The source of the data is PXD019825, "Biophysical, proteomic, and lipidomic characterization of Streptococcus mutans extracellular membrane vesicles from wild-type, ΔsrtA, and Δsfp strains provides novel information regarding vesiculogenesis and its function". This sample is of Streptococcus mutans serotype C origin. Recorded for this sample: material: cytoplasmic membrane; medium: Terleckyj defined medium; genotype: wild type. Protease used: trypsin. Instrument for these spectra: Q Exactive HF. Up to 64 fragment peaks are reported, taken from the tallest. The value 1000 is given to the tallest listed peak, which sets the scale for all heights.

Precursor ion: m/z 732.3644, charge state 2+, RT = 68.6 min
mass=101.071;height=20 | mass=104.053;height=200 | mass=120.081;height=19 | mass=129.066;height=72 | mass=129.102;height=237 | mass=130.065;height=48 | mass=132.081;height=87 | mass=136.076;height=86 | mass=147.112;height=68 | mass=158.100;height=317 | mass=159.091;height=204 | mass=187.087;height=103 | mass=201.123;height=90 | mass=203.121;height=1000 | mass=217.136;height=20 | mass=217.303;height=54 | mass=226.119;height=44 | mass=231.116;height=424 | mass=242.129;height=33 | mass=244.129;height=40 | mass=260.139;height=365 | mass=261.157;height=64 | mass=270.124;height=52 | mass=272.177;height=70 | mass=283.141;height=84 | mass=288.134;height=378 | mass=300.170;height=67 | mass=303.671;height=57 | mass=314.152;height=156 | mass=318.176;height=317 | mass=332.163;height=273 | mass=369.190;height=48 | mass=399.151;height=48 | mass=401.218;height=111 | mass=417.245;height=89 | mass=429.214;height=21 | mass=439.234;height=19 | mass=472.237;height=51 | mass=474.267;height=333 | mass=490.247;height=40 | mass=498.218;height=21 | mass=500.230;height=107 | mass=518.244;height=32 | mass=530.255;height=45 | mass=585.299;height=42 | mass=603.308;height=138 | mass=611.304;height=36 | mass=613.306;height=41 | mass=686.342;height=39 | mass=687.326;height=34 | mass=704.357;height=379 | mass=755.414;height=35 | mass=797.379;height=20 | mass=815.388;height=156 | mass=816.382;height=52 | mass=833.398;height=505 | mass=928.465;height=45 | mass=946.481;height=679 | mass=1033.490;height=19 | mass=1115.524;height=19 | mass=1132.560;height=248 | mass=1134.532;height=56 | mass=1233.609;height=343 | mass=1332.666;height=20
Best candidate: MVTWLETEGVGNK (confident, 99%)
Precursor error: +1.1 ppm; Explained intensity: 83%; Backbone bonds with an ion: 12 of 12; Protein match: Leucine--tRNA ligase (leuS, Q8DS85); Organism: Streptococcus mutans; Observed mass: 1462.714 Da; Order not shown by the fragments: none
Interpreted peaks:
104.053: imm(M)
129.102: y1-H2O
147.112: y1
159.091: imm(W)
201.123: internal VT
203.121: a2
231.116: b2
244.129: y2-NH3
260.139: internal TW-CO
261.157: y2
270.124: internal TW-H2O
272.177: internal WL-CO
288.134: internal TW
300.170: internal WL
314.152: b3-H2O
318.176: y3
332.163: b3
401.218: internal TWL
417.245: y4
429.214: internal WLE
474.267: y5
490.247: a4
500.230: b4-H2O
518.244: b4
585.299: y6-H2O
603.308: y6
686.342: y7-H2O
687.326: y7-NH3
704.357: y7
815.388: y8-H2O
833.398: y8
928.465: y9-H2O
946.481: y9
1132.560: y10
1233.609: y11
1332.666: y12